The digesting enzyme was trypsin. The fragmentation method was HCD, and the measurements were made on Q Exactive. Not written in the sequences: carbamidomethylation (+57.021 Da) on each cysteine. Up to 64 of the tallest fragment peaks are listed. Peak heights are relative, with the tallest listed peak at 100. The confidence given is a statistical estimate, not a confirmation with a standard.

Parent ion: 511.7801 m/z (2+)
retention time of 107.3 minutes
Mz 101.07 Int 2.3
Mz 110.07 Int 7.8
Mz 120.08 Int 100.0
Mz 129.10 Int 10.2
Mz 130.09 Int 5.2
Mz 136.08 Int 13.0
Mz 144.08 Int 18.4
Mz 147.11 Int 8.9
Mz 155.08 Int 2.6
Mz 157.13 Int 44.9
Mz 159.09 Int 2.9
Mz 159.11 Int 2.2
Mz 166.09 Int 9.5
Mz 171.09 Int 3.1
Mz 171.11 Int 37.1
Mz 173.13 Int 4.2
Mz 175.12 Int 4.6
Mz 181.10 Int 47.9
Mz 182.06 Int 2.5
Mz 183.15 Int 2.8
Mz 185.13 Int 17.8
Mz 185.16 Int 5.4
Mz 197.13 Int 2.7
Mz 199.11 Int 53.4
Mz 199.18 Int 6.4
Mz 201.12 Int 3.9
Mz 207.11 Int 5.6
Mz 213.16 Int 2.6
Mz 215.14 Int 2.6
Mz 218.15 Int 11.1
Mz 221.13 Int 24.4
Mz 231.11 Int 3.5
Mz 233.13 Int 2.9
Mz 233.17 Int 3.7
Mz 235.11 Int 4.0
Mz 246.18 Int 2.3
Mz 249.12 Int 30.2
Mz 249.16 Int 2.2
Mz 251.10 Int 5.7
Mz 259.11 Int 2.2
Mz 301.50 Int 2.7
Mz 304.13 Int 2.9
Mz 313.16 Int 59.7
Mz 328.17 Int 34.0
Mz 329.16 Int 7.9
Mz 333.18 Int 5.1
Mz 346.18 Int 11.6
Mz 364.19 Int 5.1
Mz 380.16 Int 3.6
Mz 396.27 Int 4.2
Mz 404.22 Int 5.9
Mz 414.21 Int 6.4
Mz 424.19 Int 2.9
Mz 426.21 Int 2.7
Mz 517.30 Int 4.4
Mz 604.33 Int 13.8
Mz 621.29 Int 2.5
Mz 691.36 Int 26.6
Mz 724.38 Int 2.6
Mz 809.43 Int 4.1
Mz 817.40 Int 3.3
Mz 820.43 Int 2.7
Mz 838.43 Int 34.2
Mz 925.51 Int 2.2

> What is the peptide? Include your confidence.
1) ALFSSLADAK (confident, 99%)

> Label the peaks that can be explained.
y1 at 147.11, y2 at 218.15, y3 at 333.18, y4 at 404.22, y5 at 517.30, y6 at 604.33, y7 at 691.36, y8 at 838.43, b2 at 185.13, y1-H2O at 129.10, y1-NH3 at 130.09, y2-NH3 at 201.12, y8-H2O at 820.43, a2 at 157.13, immonium F at 120.08

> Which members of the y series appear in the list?
y1, y2, y3, y4, y5, y6, y7 and y8.

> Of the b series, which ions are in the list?
b2.

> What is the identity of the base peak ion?
Ion: immonium F. m/z: 120.08. Corresponds to the immonium ion of phenylalanine.

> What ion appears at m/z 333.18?
At m/z 333.18: y3, corresponding to the last 3 residues (DAK), charge 1+.